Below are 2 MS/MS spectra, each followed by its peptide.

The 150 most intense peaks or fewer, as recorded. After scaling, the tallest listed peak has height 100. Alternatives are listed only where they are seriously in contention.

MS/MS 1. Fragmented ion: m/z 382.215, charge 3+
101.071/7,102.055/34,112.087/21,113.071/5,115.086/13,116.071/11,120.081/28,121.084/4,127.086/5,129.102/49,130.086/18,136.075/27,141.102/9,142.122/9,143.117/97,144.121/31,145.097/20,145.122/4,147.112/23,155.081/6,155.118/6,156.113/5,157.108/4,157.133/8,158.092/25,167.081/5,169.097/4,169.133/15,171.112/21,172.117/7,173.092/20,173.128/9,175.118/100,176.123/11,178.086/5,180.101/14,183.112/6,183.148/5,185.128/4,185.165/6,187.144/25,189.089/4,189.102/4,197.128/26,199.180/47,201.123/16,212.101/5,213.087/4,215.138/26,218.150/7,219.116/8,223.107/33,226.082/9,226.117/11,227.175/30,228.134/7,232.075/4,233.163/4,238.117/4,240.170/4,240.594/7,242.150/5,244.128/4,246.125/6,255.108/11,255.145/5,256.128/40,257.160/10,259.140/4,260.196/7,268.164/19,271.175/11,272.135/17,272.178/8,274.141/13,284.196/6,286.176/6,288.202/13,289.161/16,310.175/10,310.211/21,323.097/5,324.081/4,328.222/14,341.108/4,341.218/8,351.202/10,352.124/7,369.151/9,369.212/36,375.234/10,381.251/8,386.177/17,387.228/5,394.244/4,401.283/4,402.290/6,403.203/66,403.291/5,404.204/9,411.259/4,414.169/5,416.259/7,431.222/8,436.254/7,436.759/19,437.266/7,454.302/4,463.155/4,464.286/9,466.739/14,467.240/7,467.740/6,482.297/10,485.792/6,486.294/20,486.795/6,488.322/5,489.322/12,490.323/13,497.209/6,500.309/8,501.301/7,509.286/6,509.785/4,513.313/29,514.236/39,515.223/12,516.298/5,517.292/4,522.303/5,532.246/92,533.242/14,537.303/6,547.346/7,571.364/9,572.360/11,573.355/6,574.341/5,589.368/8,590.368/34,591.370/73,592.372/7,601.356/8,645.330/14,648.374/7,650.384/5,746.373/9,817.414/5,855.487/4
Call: ILTATIENNR (99%)
PTMs: none | Monoisotopic mass: 1143.6248 Da | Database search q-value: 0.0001 | Protein: Keratin, type I cytoskeletal 13 (KRT13, P13646) | Location: 166-175 | Residues whose order the peaks leave open: none
Explained peaks:
175.118: y_1
289.161: y_2
403.203: y_3
532.246: y_4
645.330: y_5
746.373: y_6
817.414: y_7
227.175: b_2
328.222: b_3
500.309: b_5
157.108: y_1-H2O
158.092: y_1-NH3
272.135: y_2-NH3
386.177: y_3-NH3
514.236: y_4-H2O
515.223: y_4-NH3
310.211: b_3-H2O
482.297: b_5-H2O
199.180: a_2
256.128: TAT-H2O internal
268.164: LTA-H2O internal
274.141: TAT internal
286.176: LTA internal
102.055: E immonium
112.087: R-NH3 immonium
176.123: y_1 13C
404.204: y_3 13C

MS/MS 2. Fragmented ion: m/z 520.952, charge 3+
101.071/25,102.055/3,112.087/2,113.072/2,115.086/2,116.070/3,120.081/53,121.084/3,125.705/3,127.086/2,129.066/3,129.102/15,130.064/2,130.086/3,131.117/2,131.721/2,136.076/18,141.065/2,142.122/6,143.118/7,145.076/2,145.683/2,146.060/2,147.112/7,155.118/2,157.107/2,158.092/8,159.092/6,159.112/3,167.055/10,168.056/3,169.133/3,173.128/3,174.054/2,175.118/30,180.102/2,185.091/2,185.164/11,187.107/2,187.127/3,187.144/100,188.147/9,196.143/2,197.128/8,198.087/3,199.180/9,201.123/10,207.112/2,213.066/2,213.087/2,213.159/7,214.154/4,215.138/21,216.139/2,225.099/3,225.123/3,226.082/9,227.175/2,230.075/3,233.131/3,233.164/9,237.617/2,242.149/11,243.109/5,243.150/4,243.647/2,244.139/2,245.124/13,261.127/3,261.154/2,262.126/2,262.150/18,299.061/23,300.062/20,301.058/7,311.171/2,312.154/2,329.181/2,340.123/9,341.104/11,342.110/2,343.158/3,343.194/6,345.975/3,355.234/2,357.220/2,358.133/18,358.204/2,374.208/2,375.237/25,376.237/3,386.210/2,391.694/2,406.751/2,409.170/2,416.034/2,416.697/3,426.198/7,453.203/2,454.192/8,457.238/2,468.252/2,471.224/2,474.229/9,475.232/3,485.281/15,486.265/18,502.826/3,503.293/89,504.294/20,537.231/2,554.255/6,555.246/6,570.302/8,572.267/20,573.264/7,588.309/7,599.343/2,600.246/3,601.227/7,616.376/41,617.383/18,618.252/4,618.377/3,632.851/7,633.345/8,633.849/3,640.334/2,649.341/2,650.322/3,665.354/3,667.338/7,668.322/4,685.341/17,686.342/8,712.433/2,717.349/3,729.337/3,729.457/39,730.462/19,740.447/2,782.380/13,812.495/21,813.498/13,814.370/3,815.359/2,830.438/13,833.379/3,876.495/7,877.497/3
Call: TIQNDIM(+15.99)LLQLSR (99%)
PTMs: oxidation on M7 | Monoisotopic mass: 1559.8341 Da | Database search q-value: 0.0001 | Protein: Cathepsin G (CTSG, P08311) | Location: 104-116 | Residues whose order the peaks leave open: T1-I2
Explained peaks:
175.118: y_1
262.150: y_2
375.237: y_3
503.293: y_4
616.376: y_5
729.457: y_6
876.495: y_7
215.138: b_2
343.194: b_3
457.238: b_4
572.267: b_5
157.107: y_1-H2O
158.092: y_1-NH3
244.139: y_2-H2O
245.124: y_2-NH3
357.220: y_3-H2O
358.204: y_3-NH3
485.281: y_4-H2O
486.265: y_4-NH3
712.433: y_6-NH3
812.495: y_7-CH4SO
197.128: b_2-H2O
554.255: b_5-H2O
667.338: b_6-H2O
668.322: b_6-NH3
814.370: b_7-H2O
815.359: b_7-NH3
187.144: a_2
173.128: LS-CO internal
199.180: LL-CO internal
201.123: LS internal
214.154: IQ-CO internal
227.175: LL internal
230.075: ND internal
233.131: IM(+15.99)-CO internal
242.149: IQ internal
243.109: QN internal
261.127: IM(+15.99) internal
311.171: QLS-H2O internal
329.181: QLS internal
343.158: NDI internal
355.234: LLQ internal
358.133: QND internal
374.208: IM(+15.99)L internal
101.071: Q immonium
112.087: R-NH3 immonium
188.147: a_2 13C
243.150: IQ internal 13C
376.237: y_3 13C
504.294: y_4 13C
617.383: y_5 13C
730.462: y_6 13C
813.498: y_7-CH4SO 13C
877.497: y_7 13C

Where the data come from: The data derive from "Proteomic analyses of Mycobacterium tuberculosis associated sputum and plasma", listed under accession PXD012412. Species in the dataset: Mycobacterium tuberculosis and Homo sapiens. Proteins digested by filter-aided sample preparation (FASP) with trypsin; shotgun LC-MS/MS on an Ultimate 3000 nano-LC coupled to a Q Exactive mass spectrometer, data-dependent acquisition. Proteolytic enzyme: trypsin. The spectra come from Q Exactive, and fragmentation was by HCD.